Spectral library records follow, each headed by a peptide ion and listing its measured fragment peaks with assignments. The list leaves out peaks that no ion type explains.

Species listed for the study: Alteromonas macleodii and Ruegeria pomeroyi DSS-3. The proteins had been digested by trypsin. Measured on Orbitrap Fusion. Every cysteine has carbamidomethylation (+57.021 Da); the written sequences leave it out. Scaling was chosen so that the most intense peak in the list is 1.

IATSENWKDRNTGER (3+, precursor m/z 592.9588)
(157.13, 0.33) "a(2)",(173.09, 0.06) "int. AT",(175.12, 0.23) "y(1)",(185.13, 0.27) "b(2)",
(366.69, 0.06) "y(6)^2",(488.25, 0.05) "y(8)^2",(531.58, 0.11) "y(13)^3",(555.26, 0.08) "y(14)^3",
(576.27, 0.06) "y(5)",(581.29, 0.09) "y(9)^2",(629.80, 0.06) "y(10)-NH3^2",(638.31, 0.23) "y(10)^2",
(702.83, 0.16) "y(11)^2",(732.37, 0.10) "y(6)",(737.84, 0.07) "y(12)-NH3^2",(746.35, 0.41) "y(12)^2",
(787.87, 0.08) "y(13)-H2O^2",(788.36, 0.17) "y(13)-NH3^2",(796.87, 1.00) "y(13)^2",(823.39, 0.17) "y(14)-H2O^2",
(823.88, 0.20) "y(14)-NH3^2",(832.39, 0.78) "y(14)^2"
Estimated confidence: confident

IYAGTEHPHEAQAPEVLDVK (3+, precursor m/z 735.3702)
(227.10, 0.14) "int. PE",(235.12, 0.13) "int. HP",(246.18, 0.39) "y(2)",(249.16, 1.00) "a(2)",
(267.11, 0.06) "int. EH",(277.15, 0.36) "b(2)",(326.17, 0.14) "int. PEV",(361.21, 0.14) "y(3)",
(425.18, 0.04) "int. GTEH",(474.29, 0.11) "y(4)",(554.28, 0.20) "int. PEVLD",(573.36, 0.07) "y(5)",
(634.29, 0.08) "int. PHEAQA",(716.87, 0.07) "y(13)^2",(799.45, 0.27) "y(7)",(870.49, 0.10) "y(8)",
(928.96, 0.09) "y(17)^2",(955.97, 0.05) "y(18)-NH3^2",(964.48, 0.29) "y(18)^2",(1046.01, 0.11) "y(19)^2",
(1069.59, 0.08) "y(10)",(1198.63, 0.06) "y(11)",(1432.74, 0.23) "y(13)"
Estimated confidence: confident

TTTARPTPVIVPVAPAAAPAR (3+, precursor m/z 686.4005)
(169.10, 0.07) "int. AP",(169.13, 0.28) "int. PV-CO",(175.12, 0.05) "y(1)",(197.13, 0.31) "int. PV",
(203.10, 0.03) "b(2)",(240.13, 0.06) "int. APA",(268.17, 0.24) "int. PVA",(311.17, 0.07) "int. APAA",
(326.18, 0.09) "y(3)-NH3",(327.19, 0.17) "y(7)^2",(343.21, 0.07) "y(3)",(362.71, 0.06) "y(8)^2",
(413.72, 0.06) "b(8)^2",(414.25, 0.05) "y(4)",(460.77, 0.08) "y(10)^2",(463.26, 0.07) "b(9)^2",
(485.28, 0.10) "y(5)",(519.80, 0.06) "b(10)^2",(531.29, 0.04) "b(5)",(556.32, 0.10) "y(6)",
(653.37, 0.75) "y(7)",(724.41, 0.29) "y(8)",(729.39, 0.05) "b(7)",(823.48, 0.11) "y(9)",
(897.51, 0.10) "b(19)-H2O^2",(920.53, 1.00) "y(10)",(925.51, 0.46) "b(9)",(1010.60, 0.18) "a(10)",
(1019.60, 0.05) "y(11)",(1038.59, 0.41) "b(10)",(1109.67, 0.30) "a(11)",(1137.66, 0.32) "b(11)"
Estimated confidence: confident

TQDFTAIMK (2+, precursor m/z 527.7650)
(202.12, 0.09) "a(2)",(212.10, 0.17) "b(2)-H2O",(230.11, 0.65) "b(2)",(235.11, 0.15) "int. DF-CO",
(244.09, 0.13) "int. QD",(260.14, 0.12) "y(2)-H2O",(263.10, 0.18) "int. DF",(278.15, 0.92) "y(2)",
(286.18, 0.13) "int. TAI",(302.15, 0.15) "int. FTA-H2O",(320.16, 0.09) "int. FTA",(328.11, 0.09) "b(3)-NH3",
(345.14, 0.21) "b(3)",(346.14, 0.49) "int. DFT-H2O",(364.15, 0.29) "int. DFT",(391.24, 0.37) "y(3)",
(435.19, 0.59) "int. DFTA",(462.27, 0.37) "y(4)",(468.24, 0.20) "y(8)-H2O^2",(475.18, 0.11) "b(4)-NH3",
(563.32, 0.43) "y(5)",(710.39, 0.35) "y(6)",(825.42, 1.00) "y(7)",(936.45, 0.27) "y(8)-NH3"
Estimated confidence: confident

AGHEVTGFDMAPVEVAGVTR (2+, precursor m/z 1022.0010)
(175.12, 0.11) "y(1)",(248.11, 0.16) "b(3)-H2O",(249.10, 0.07) "int. HE-H2O",(266.12, 0.69) "b(3)",
(267.11, 0.18) "int. HE",(324.13, 0.08) "int. GHE",(348.17, 0.11) "int. HEV-H2O",(366.18, 0.07) "int. HEV",
(367.17, 0.25) "a(4)",(395.17, 1.00) "b(4)",(432.26, 0.08) "y(4)",(466.24, 0.20) "a(5)",
(494.24, 0.59) "b(5)",(503.29, 0.14) "y(5)",(577.27, 0.13) "b(6)-H2O",(595.28, 0.20) "b(6)",
(602.36, 0.15) "y(6)",(731.41, 0.07) "y(7)",(799.37, 0.11) "b(8)",(914.40, 0.13) "b(9)",
(927.52, 0.56) "y(9)",(957.97, 0.11) "y(18)^2",(998.56, 0.25) "y(10)",(1013.00, 0.10) "precursor-H2O^2",
(1045.44, 0.11) "b(10)",(1116.47, 0.16) "b(11)",(1129.60, 0.48) "y(11)",(1244.63, 0.36) "y(12)",
(1391.70, 0.24) "y(13)",(1448.72, 0.61) "y(14)",(1549.76, 0.94) "y(15)",(1648.84, 0.43) "y(16)",
(1777.88, 0.24) "y(17)"
Estimated confidence: confident